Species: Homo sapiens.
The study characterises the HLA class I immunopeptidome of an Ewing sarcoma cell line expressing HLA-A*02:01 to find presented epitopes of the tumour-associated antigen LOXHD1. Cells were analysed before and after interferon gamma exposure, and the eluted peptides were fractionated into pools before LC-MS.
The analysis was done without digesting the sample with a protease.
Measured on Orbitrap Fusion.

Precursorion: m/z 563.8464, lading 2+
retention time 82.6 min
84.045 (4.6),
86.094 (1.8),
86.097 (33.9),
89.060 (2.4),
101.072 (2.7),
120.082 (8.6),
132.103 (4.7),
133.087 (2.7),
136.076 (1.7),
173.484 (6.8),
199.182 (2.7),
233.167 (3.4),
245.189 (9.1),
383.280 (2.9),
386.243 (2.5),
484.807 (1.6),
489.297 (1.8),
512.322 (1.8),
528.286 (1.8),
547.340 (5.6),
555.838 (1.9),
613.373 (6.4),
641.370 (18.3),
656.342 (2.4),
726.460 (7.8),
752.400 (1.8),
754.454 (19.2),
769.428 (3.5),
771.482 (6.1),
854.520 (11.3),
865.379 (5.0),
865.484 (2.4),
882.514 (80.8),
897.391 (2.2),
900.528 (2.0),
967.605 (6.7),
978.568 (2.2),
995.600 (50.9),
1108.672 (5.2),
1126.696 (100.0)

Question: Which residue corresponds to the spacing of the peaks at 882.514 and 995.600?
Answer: For a gap of 113.086, the match is leucine or isoleucine (L/I), with residue mass 113.084.

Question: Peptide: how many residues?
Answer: Residues: 9.

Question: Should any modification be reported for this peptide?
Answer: No.

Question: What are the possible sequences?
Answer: LLREELQLL [very strong]

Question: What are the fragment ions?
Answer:
imm E-H2O 84.05
imm L/I 86.10
imm Q 101.07
y1 132.10
a2 199.18
y2 245.19
b3 383.28
b8-H2O++ 489.30
b4 512.32
int(LREE) 528.29
a5 613.37
b5 641.37
a6 726.46
b6 754.45
a7 854.52
b7-NH3 865.48
b7 882.51
y7 900.53
a8 967.61
b8-NH3 978.57
b8 995.60
precursor 1126.70